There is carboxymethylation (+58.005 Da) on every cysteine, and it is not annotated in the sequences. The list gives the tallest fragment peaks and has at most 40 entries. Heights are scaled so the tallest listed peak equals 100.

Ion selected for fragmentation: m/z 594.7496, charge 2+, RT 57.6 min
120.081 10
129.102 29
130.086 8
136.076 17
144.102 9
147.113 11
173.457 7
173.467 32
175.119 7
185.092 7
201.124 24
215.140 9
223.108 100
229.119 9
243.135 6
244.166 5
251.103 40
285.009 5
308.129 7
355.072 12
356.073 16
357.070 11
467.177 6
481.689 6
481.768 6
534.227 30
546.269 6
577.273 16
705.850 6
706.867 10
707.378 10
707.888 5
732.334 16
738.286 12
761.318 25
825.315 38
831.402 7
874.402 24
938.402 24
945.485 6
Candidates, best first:
1) SYLSGM[+15.9949]PECK (99%)
PTMs: oxidation on M6 | Elemental formula: C49H77N11O19S2 | Theoretical neutral mass: 1187.4839 Da | Backbone bonds with an ion: 6 of 9 | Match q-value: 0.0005 | Protein: AP-2 complex subunit mu (AP2M1, Q96CW1) | Protein positions: 204-213 | Organism: Homo sapiens | Measured neutral mass: 1187.485 Da | Order taken from the database: S1-Y2, G5-M6, P7-E8
Matched peaks: a2 (223.108), b2 (251.103), y7 (825.315), y4 (534.227), y1-H2O (129.102), y7-CH4SO (761.318), y8-CH4SO (874.402), y8 (938.402), int. LS (201.124), immonium Y (136.076), y6 (738.286), y1 (147.113), y1-NH3 (130.086), y2 (308.129)

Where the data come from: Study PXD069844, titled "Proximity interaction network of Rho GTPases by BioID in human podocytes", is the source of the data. The biological material was derived from Homo sapiens. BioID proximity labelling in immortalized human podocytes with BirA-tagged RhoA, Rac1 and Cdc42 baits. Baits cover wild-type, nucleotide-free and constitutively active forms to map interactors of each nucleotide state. Sample conditions: material: immortalized podocytes, streptavidin pulldown; treatment: BioID bait Rac1; genotype: nucleotide-free mutant. Digestion was done with trypsin. The experiment used Orbitrap Fusion as its mass spectrometer.